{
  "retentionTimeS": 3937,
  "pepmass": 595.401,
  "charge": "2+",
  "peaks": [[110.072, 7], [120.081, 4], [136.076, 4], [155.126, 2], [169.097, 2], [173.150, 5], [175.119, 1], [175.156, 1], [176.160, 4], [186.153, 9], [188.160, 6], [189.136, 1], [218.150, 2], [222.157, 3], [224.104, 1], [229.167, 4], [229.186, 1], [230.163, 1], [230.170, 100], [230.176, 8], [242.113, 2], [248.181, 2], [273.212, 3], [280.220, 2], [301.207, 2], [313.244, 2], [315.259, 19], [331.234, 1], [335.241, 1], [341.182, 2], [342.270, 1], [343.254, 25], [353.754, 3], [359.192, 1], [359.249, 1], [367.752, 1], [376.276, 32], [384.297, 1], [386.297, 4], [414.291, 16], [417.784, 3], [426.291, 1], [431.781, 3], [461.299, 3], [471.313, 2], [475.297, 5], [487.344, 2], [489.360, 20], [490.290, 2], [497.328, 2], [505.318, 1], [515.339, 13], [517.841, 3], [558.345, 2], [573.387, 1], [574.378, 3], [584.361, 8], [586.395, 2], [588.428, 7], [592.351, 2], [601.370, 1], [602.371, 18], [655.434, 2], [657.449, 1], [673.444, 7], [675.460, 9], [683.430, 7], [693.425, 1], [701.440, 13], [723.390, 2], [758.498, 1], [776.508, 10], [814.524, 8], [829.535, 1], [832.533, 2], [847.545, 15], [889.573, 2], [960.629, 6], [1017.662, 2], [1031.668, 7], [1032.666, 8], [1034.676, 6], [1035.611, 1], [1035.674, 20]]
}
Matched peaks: cleaved tag (230.170); y1 (376.276); b1 (343.254); y2 (489.360); a1 (315.259); b4 (602.371); b2 (414.291); y6 (847.545); b5 (701.440); b3 (515.339); y5 (776.508); y4 (675.460); b6 (814.524); b4-H2O (584.361); a5 (673.444); b5-H2O (683.430); y3 (588.428); a2 (386.297); a4 (574.378); b3-H2O (497.328); precursor-H2O 2+ (586.395); a3 (487.344); y6-H2O (829.535); y4-H2O (657.449); y1-NH3 (359.249); internal-ATSV (359.192); y5-H2O (758.498)
Possible peptides:
1. (+229.16)-LATSVLK(+229.16), probability 99%
Cleavages seen: 6 of 6 | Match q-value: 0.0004 | Source protein: RNA polymerase-associated protein CTR9 homolog (CTR9, Q6PD62) | Order not shown by the fragments: none

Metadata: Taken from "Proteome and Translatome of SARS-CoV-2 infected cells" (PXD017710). The sample under study is from Homo sapiens. Experimental condition: run type: fraction series; material: cells; fraction: 7. Digested with trypsin. Precursors were fragmented using HCD; instrument: Q Exactive HF.